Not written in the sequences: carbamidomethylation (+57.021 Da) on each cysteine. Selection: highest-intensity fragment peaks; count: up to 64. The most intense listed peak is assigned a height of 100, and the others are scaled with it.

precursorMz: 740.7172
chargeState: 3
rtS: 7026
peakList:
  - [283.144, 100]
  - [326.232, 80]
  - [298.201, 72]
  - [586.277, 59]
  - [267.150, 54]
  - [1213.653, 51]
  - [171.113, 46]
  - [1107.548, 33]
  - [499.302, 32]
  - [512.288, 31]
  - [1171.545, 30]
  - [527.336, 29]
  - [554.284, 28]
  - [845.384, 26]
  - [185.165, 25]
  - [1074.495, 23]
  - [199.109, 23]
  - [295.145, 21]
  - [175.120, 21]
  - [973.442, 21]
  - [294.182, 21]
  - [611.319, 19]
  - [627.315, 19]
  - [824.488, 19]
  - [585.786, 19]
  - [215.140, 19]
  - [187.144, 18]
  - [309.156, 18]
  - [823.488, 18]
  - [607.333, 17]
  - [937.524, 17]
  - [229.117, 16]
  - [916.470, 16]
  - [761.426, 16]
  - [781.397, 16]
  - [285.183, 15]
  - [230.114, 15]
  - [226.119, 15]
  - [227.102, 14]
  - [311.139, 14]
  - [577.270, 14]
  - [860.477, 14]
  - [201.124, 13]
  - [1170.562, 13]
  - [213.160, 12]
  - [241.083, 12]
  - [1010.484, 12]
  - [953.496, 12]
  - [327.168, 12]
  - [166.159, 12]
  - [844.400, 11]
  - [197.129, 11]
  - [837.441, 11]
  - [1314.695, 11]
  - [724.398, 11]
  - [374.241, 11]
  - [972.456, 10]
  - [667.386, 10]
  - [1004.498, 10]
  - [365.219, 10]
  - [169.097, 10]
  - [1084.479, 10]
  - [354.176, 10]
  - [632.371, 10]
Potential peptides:
1. FFGTGPEGLTPQQVETLRN(deam)K (0.35)
2. anything else (0.65)
Precursor neutral mass: 2219.130 Da
Peak identities: 267.150 = a2, 1213.653 = y10, 295.145 = b2, 607.333 = y10++, 761.426 = y6, 860.477 = y7, 1314.695 = y11, 632.371 = y5

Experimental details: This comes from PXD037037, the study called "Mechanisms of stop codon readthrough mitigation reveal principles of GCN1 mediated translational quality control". Species in the dataset: Caenorhabditis elegans and Homo sapiens. The study examines how metazoan cells clear proteins made by stop codon readthrough into the 3′UTR, involving the BAG6 chaperone complex and the ribosome collision sensor GCN1. Proteomics covers affinity pull-downs (GFP-Trap interactome and mRNA pull-down of a YFP reporter) from C. elegans and samples from human HEK293 cells. Digest: trypsin. Spectra were recorded on Q Exactive HF using HCD fragmentation.